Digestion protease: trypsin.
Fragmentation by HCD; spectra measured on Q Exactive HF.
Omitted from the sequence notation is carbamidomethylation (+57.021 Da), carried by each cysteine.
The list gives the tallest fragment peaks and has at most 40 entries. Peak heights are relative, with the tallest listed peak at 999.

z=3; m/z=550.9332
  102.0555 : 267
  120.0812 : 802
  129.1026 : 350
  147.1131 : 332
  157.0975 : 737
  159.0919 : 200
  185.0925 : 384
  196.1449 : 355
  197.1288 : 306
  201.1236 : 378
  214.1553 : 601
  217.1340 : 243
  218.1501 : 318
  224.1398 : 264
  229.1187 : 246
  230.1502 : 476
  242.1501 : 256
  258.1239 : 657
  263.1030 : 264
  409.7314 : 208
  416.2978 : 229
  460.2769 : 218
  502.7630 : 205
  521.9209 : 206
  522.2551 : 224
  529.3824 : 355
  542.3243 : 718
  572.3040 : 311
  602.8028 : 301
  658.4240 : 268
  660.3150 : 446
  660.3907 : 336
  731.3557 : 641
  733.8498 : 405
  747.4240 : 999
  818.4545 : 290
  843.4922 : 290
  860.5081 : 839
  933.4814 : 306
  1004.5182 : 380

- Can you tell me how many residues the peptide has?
  It contains 14 residues.

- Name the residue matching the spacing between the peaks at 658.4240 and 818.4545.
  Measured gap 160.0305 versus residue mass 160.0306: a match to cysteine (C) with carbamidomethylation.

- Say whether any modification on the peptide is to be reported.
  No, none.

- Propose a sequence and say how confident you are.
  #1 SPFDAEADCELLRK - 99%

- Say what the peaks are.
  F immonium: 120.08
a2: 157.10
y11^2: 660.32
y12^2: 733.85
b2: 185.09
y8: 1004.52
y4: 529.38
y1-H2O: 129.10
y1: 147.11
y7: 933.48
y10^2: 602.80
y6: 818.45
y5: 658.42
E immonium: 102.06
y3: 416.30
y13^3 iso1: 522.26
y6^2: 409.73
y13^3: 521.92
y8^2: 502.76